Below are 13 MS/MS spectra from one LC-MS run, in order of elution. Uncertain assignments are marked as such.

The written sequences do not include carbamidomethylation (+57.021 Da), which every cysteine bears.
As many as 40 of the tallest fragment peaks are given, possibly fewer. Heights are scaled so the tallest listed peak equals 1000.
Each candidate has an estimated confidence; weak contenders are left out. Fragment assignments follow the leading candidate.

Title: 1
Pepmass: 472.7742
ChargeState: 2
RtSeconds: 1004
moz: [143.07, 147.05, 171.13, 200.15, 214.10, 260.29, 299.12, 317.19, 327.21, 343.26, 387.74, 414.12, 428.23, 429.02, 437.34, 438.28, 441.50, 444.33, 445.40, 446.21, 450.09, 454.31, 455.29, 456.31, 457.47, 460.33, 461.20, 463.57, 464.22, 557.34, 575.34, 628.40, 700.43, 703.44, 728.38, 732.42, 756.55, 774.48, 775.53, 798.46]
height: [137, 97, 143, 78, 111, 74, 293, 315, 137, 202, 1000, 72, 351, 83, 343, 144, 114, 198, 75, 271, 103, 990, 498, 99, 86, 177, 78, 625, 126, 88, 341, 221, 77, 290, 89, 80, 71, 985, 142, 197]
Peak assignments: 147.05 [y1]; 260.29 [y2]; 317.19 [y3]; 446.21 [y4]; 575.34 [y5]; 703.44 [y6]; 774.48 [y7]; 387.74 [y7++]; 437.34 [y8++]; 171.13 [b2]; 628.40 [b6]; 798.46 [b8]; 557.34 [y5-H2O]; 756.55 [y7-H2O]; 143.07 [a2]; 214.10 [a3]; 343.26 [b7++ or y6-H2O++]; 463.57 [prec-H2O++]; 775.53 [y7 isotope]
First choice: AVAKEEGLK (high, 99%)
Formula: C41H73N11O14
Backbone bonds with an ion: 8 of 8
Taxon: Staphylococcus aureus
Precursor neutral mass: 943.534 Da
Residues whose order the peaks leave open: none

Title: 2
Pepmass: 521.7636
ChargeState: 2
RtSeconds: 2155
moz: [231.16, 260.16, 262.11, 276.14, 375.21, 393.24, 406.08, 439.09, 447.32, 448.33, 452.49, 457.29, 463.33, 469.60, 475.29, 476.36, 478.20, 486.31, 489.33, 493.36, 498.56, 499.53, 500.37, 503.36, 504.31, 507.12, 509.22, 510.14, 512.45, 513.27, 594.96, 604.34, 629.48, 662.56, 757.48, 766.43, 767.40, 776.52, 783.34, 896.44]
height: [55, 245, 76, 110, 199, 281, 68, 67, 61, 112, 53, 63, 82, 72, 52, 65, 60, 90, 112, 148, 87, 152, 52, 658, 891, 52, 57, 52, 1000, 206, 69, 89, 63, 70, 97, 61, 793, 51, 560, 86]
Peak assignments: 260.16 [y2]; 375.21 [y3]; 489.33 [y4]; 604.34 [y5]; 767.40 [y6]; 448.33 [y7++]; 276.14 [b2]; 783.34 [b6]; 896.44 [b7]; 766.43 [b6-NH3]; 512.45 [prec-H2O++]
First choice: FKYDNDIK (high, 99%)
Formula: C48H71N11O15
Backbone bonds with an ion: 7 of 7
Taxon: Staphylococcus aureus
Precursor neutral mass: 1041.513 Da
Residues whose order the peaks leave open: none

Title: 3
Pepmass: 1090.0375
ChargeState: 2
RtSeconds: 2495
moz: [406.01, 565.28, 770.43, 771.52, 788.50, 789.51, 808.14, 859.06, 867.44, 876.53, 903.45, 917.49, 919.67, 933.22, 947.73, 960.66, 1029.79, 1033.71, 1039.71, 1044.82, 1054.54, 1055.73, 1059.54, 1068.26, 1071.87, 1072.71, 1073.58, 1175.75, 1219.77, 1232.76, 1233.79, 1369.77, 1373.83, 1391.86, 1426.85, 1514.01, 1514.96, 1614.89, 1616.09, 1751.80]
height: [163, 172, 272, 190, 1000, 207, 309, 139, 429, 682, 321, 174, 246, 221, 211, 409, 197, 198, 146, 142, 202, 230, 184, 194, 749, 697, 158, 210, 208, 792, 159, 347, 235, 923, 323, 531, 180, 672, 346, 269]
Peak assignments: 788.50 [y6]; 903.45 [y7]; 960.66 [y8]; 1175.75 [y10]; 1232.76 [y11]; 1369.77 [y12]; 1426.85 [y13]; 1514.01 [y14]; 1614.89 [y15]; 808.14 [y15++]; 1751.80 [y16]; 876.53 [y16++]; 933.22 [y17++]; 1033.71 [y19++]; 565.28 [b5]; 947.73 [b9]; 1219.77 [b12]; 1391.86 [b14]; 770.43 [y6-H2O]; 1373.83 [b14-H2O]; 919.67 [a9]; 789.51 [y6 isotope]; 1233.79 [y11 isotope]; 1514.96 [y14 isotope]; 1616.09 [y15 isotope]
First choice: ISNIHTSGHGSQGDQQLMLR (high, 99%)
Formula: C89H147N31O31S
Backbone bonds with an ion: 12 of 19
Taxon: Staphylococcus aureus
Precursor neutral mass: 2178.060 Da
Residues whose order the peaks leave open: S2-N3, S11-Q12, Q15-R20

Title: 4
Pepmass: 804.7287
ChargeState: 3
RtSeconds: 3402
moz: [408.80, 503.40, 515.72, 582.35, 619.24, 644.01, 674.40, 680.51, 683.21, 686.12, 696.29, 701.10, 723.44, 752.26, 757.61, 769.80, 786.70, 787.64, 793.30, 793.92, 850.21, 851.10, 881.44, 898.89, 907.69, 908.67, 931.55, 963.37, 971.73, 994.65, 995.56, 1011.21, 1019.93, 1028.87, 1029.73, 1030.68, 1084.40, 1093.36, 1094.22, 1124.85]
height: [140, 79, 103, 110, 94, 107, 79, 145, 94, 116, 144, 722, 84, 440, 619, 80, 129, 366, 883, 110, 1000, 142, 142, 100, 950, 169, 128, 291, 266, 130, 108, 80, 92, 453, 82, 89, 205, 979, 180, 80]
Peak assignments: 503.40 [y4]; 408.80 [y7++]; 931.55 [y8]; 1030.68 [y9]; 644.01 [y11++]; 701.10 [y12++]; 757.61 [y13++]; 850.21 [y15++]; 907.69 [y16++]; 971.73 [y17++]; 1028.87 [y18++]; 1093.36 [y19++]; 582.35 [b5-NH3]; 696.29 [b6-H2O]; 881.44 [b8-H2O]; 1011.21 [b18-H2O++]
First choice: QVENQDGQINQQVDNAKENIK (high, 99%)
Formula: C98H162N32O39
Backbone bonds with an ion: 12 of 20
Taxon: Staphylococcus aureus
Precursor neutral mass: 2411.164 Da
Residues whose order the peaks leave open: Q1-V2, G7-Q8, N15-K17, E18-K21

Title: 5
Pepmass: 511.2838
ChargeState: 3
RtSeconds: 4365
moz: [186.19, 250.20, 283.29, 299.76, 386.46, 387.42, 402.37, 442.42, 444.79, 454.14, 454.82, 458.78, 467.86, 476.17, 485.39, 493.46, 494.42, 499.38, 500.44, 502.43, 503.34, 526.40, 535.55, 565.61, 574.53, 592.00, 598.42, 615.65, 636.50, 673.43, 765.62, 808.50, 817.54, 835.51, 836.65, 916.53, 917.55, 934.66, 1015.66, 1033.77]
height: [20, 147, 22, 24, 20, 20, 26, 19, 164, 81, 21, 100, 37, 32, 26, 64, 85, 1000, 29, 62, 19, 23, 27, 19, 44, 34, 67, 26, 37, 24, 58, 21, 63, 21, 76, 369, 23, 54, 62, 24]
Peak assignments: 402.37 [y4]; 499.38 [y5]; 250.20 [y5++]; 598.42 [y6]; 299.76 [y6++]; 535.55 [y10++]; 592.00 [y11++]; 673.43 [y12++]; 835.51 [b7]; 934.66 [b8]; 467.86 [b8++]; 526.40 [y10-H2O++]; 916.53 [b8-H2O]; 458.78 [b8-H2O++]; 500.44 [y5 isotope]; 917.55 [b8-H2O isotope]
First choice: EGYLEKDVVPIAAK (high, 99%)
Formula: C70H114N16O22
Backbone bonds with an ion: 7 of 13
Taxon: Staphylococcus aureus
Precursor neutral mass: 1530.830 Da
Residues whose order the peaks leave open: E1-G2, E5-D7, I11-K14

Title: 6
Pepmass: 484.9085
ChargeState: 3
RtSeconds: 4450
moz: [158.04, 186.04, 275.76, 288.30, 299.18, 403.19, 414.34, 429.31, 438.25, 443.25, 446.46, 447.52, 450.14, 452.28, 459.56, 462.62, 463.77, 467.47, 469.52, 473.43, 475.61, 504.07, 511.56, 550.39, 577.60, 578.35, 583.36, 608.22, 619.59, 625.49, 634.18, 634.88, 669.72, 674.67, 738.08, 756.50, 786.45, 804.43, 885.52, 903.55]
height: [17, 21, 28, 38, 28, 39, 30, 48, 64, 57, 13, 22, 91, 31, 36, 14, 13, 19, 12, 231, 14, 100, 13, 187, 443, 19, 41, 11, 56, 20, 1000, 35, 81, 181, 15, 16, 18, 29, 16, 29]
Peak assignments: 288.30 [y2]; 550.39 [y4]; 275.76 [y4++]; 414.34 [b3]; 804.43 [b7]; 903.55 [b8]; 452.28 [b8++]; 583.36 [b10++]; 443.25 [b8-H2O++]; 473.43 [a4]
First choice: YIHSTDSVFDIR (fairly high, 90%)
Formula: C65H97N17O21
Backbone bonds with an ion: 4 of 11
Taxon: Staphylococcus aureus
Precursor neutral mass: 1451.704 Da
Residues whose order the peaks leave open: Y1-H3, S4-S7, F9-D10, I11-R12

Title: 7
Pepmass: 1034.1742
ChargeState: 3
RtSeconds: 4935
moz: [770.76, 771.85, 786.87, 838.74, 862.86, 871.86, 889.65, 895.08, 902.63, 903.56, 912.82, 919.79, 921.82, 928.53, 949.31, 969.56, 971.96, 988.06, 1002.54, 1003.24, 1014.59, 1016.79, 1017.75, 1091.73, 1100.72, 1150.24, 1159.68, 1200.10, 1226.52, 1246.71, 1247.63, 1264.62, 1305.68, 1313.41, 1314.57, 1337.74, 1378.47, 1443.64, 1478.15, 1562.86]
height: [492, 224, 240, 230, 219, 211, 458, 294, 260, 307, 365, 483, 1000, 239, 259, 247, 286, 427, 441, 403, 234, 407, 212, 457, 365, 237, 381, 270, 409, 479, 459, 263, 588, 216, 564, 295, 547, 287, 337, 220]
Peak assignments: 902.63 [y8]; 1159.68 [y10]; 1246.71 [y11]; 895.08 [y16++]; 969.56 [b9]; 770.76 [b15++]; 971.96 [b19++]; 1478.15 [b28++]; 1014.59 [y9-NH3]; 862.86 [b17-NH3++ or b17-H2O++]; 871.86 [b17++ or y24-H2O+++]; 1247.63 [y11 isotope]
First choice: AQQAAIKEEASANNLSDISQEAQEVQEAK (fairly high, 90%)
Formula: C127H210N38O52
Backbone bonds with an ion: 7 of 28
Taxon: Staphylococcus aureus
Precursor neutral mass: 3099.501 Da
Residues whose order the peaks leave open: A1-E9, A10-N13, N14-L15, S16-I18, Q20-E21, A22-A28

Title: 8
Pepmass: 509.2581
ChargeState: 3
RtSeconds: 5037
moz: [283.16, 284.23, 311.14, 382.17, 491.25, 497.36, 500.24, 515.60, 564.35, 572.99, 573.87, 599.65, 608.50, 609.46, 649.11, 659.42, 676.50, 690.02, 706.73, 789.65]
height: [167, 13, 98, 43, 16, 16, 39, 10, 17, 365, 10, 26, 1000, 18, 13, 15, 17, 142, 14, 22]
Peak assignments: 572.99 [y9++]; 608.50 [y10++]; 690.02 [y11++]; 311.14 [b2]; 382.17 [b3]; 283.16 [a2]
First choice: FYAPQFLNHFNK (fairly high, 90%)
Formula: C75H100N18O17
Backbone bonds with an ion: 3 of 11
Taxon: Staphylococcus aureus
Precursor neutral mass: 1524.752 Da
Residues whose order the peaks leave open: P4-K12

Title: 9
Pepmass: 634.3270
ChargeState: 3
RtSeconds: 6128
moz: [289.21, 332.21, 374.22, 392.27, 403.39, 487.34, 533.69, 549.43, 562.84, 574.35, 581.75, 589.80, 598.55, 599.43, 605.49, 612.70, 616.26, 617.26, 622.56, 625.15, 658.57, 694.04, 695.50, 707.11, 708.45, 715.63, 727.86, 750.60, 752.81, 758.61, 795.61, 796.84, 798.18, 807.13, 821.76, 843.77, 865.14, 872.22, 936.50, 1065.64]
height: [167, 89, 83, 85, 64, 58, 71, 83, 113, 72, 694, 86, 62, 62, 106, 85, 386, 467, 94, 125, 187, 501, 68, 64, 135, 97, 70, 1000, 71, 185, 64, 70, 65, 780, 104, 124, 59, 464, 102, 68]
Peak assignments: 289.21 [y2]; 1065.64 [y8]; 533.69 [y8++]; 589.80 [y9++]; 658.57 [y10++]; 694.04 [y11++]; 750.60 [y12++]; 843.77 [y13++]; 562.84 [y13+++]; 872.22 [y14++]; 581.75 [y14+++]; 605.49 [y15+++]; 807.13 [b14++]; 374.22 [a4]; 487.34 [a5]
First choice: SAGWIAHILEQYKDNR (high, 99%)
Formula: C85H129N25O25
Backbone bonds with an ion: 9 of 15
Taxon: Staphylococcus aureus
Precursor neutral mass: 1899.959 Da
Residues whose order the peaks leave open: L9-D14, N15-R16

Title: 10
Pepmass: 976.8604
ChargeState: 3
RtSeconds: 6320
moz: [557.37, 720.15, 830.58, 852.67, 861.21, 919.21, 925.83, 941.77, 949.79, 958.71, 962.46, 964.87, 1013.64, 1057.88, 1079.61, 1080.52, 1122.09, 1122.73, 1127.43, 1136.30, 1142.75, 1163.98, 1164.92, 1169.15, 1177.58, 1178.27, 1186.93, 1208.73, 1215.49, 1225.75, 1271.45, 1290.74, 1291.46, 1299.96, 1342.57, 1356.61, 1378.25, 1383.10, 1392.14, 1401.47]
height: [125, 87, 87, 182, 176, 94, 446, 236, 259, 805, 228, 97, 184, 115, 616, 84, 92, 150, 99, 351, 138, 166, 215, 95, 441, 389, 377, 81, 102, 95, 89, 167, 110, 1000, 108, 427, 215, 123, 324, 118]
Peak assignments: 557.37 [y5]; 1013.64 [y9]; 1225.75 [y11]; 861.21 [y15++]; 925.83 [y16++]; 1215.49 [y21++]; 852.67 [b14++]; 958.71 [b16++]; 720.15 [b18+++]; 1136.30 [b19++]; 1186.93 [b20++]; 1299.96 [b22++]; 1356.61 [b23++]; 1392.14 [b24++]; 949.79 [b16-H2O++]; 1177.58 [b20-H2O++]; 1290.74 [b22-H2O++]; 1079.61 [b9 or b18++]; 1208.73 [b10 or y11-NH3]
First choice: ETIRHPETDEIIIRPDELITPEIAK (fairly high, 90%)
Formula: C129H214N34O43
Backbone bonds with an ion: 11 of 24
Precursor neutral mass: 2927.559 Da
Residues whose order the peaks leave open: E1-R4, H5-D9, I11-R14, P15-D16, E17-L18, P21-E22

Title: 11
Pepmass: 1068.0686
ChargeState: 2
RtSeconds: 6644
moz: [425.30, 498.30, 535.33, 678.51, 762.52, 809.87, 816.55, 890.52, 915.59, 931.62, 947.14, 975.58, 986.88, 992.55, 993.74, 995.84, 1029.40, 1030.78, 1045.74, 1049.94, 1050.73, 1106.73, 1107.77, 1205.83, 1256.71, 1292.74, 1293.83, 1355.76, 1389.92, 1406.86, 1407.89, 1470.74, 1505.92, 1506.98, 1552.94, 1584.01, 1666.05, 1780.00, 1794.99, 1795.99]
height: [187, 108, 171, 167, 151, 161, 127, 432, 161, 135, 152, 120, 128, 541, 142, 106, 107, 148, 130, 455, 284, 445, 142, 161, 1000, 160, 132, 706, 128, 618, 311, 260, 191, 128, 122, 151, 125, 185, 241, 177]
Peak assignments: 816.55 [y7]; 915.59 [y8]; 1030.78 [y9]; 1256.71 [y11]; 1355.76 [y12]; 678.51 [y12++]; 1470.74 [y13]; 1584.01 [y14]; 1780.00 [y16]; 890.52 [y16++]; 947.14 [y17++]; 535.33 [b5-NH3]; 762.52 [b7-H2O]; 425.30 [a4]
First choice: QNLPVLDVPEDVVEEGVRK (high, 99%)
Formula: C93H155N25O32
Backbone bonds with an ion: 9 of 18
Taxon: Staphylococcus aureus
Precursor neutral mass: 2134.123 Da
Residues whose order the peaks leave open: Q1-N2, P4-V5, P9-E10, V13-K19

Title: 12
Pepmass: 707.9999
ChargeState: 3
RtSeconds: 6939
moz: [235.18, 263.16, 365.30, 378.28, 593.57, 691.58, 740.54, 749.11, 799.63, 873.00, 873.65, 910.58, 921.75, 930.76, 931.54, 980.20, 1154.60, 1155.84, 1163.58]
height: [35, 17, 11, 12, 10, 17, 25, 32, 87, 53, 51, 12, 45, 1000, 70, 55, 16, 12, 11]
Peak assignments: 749.11 [y12++]; 799.63 [y13++]; 873.00 [y14++]; 980.20 [y16++]; 263.16 [b2]; 235.18 [a2]; 930.76 [y15++ or b15++]
First choice: YVDFTDYEQVEKEITDK (fairly high, 90%)
Formula: C95H140N20O35
Backbone bonds with an ion: 5 of 16
Taxon: Staphylococcus aureus
Precursor neutral mass: 2120.978 Da
Residues whose order the peaks leave open: D6-K17

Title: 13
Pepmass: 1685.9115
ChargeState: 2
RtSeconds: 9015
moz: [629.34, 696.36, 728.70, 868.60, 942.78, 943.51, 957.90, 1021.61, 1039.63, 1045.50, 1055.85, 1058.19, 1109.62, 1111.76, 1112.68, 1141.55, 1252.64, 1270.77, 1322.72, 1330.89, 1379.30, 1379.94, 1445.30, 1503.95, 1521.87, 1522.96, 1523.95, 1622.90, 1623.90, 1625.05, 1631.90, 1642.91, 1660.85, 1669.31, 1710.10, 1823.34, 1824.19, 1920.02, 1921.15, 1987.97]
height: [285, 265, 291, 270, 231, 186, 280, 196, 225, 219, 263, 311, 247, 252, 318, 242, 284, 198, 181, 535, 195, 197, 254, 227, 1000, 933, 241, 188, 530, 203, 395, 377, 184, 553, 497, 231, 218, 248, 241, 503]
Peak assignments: 868.60 [y8]; 1111.76 [y11]; 1521.87 [y15]; 1622.90 [y16]; 1710.10 [y17]; 1823.34 [y18]; 1503.95 [y15-H2O]; 1270.77 [b12-H2O]; 1522.96 [y15 isotope]; 1824.19 [y18 isotope]
First choice: GLLSIIDNTFLTPYLSTPLAEGADIVLHSATK (low, 60%)
Precursor neutral mass: 3369.808 Da

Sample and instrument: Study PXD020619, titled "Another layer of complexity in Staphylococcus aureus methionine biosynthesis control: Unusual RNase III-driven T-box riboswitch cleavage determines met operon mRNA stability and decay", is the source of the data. The sample was sourced from Staphylococcus aureus subsp. aureus str. Newman. The study examines how a T-box riboswitch and RNase III/RNase J-mediated RNA decay control the methionine biosynthesis operon metICFE-mdh in Staphylococcus aureus. For proteomics, bacteria grown in chemically defined medium without methionine were given methionine and sampled over time, both for label-free protein quantification and for protein half-life determination by a SILAC-style heavy/light arginine and lysine medium switch. The digesting enzyme was trypsin. Fragmentation technique: CID. The fragment scans are low resolution (about ±0.5 m/z).